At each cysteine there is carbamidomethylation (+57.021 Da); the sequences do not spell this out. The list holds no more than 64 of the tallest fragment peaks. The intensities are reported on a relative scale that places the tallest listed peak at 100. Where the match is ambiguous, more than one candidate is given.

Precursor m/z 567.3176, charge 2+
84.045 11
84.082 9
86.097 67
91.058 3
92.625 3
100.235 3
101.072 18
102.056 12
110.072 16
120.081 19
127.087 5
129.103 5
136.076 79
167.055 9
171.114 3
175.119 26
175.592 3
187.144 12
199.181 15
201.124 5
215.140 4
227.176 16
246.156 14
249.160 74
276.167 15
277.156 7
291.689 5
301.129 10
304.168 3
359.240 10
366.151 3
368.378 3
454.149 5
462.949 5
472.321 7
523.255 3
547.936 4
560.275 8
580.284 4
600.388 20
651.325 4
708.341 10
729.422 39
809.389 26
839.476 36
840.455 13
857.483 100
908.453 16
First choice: YIQEQLLAR
Reliability: 99%
Modified residues: none | Error: -3.0 ppm | Matched intensity: 72% | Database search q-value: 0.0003 | Stretches of unproven order: Y1-I2
Explained peaks:
mz,ion
84.045,immonium E-H2O
86.097,immonium L/I
101.072,immonium Q
102.056,immonium E
136.076,immonium Y
175.119,y(1)
199.181,internal LL-CO
227.176,internal LL
246.156,y(2)
249.160,a(2)
277.156,b(2)
359.240,y(3)
472.321,y(4)
600.388,y(5)
729.422,y(6)
839.476,y(7)-H2O
840.455,y(7)-NH3
857.483,y(7)

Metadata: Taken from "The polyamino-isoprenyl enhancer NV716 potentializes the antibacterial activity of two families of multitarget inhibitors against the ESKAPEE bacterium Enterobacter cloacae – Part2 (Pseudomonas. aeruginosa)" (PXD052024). The biological source of the sample is Pseudomonas aeruginosa BWHPSA046. The sample: strain: PAO1; material: total cell lysate; extract: streptavidin enrichment of desthiobiotin-clicked proteins. The proteins were cleaved with trypsin. Tandem mass spectra were obtained on Q Exactive Plus. Processing: isotope clusters collapsed and converted to charge 1; other peaks left as measured.